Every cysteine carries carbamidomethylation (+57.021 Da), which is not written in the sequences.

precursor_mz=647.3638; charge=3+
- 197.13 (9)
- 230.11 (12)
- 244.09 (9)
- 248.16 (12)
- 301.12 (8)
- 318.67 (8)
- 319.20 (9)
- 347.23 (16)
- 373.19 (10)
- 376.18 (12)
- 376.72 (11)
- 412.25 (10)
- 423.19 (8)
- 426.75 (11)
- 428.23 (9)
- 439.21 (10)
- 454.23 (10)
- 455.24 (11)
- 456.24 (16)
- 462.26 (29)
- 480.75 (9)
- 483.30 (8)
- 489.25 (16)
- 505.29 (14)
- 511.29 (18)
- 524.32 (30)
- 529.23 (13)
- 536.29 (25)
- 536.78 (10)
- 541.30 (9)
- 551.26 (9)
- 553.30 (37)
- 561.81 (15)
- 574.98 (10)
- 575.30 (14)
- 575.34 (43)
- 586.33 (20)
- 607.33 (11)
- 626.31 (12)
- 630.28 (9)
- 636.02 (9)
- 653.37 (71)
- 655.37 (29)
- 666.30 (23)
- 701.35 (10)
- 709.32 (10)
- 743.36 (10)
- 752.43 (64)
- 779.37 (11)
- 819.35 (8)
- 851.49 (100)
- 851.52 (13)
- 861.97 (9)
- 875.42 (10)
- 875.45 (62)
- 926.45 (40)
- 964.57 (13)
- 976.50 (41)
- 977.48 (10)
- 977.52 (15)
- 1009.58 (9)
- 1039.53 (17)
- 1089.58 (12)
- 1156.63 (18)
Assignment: KAPVQEVVLTGDQIDLSK (confidence 99%)
Mods: none; Elemental formula: C85H146N22O29; Precursor error: +3.6 ppm; Explained intensity: 52%; Backbone bonds with an ion: 9 of 17; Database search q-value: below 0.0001; Protein's organism: Caulobacter vibrioides; Observed mass: 1939.070 Da; Stretches of unproven order: K1-Q5, G11-Q13, L16-K18
Annotated peaks:
int PV 197.13
int DQ 244.09
b6-NH3++ 318.67
y3 347.23
b7++ 376.72
int PVQE 454.23
y4 462.26
b5 524.32
y10-H2O++ 536.29
y10-NH3++ 536.78
int PVQEV 553.30
y5 575.34
b6 653.37
b7 752.43
b8 851.49
y16-H2O++ 861.97
y8 875.45
b9 964.57
y9 976.50
y10 1089.58

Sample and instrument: organism=Caulobacter vibrioides NA1000. Sample details: strain: NA1000; medium: PYE. Proteins were proteolysed with trypsin. Measured on timsTOF Pro.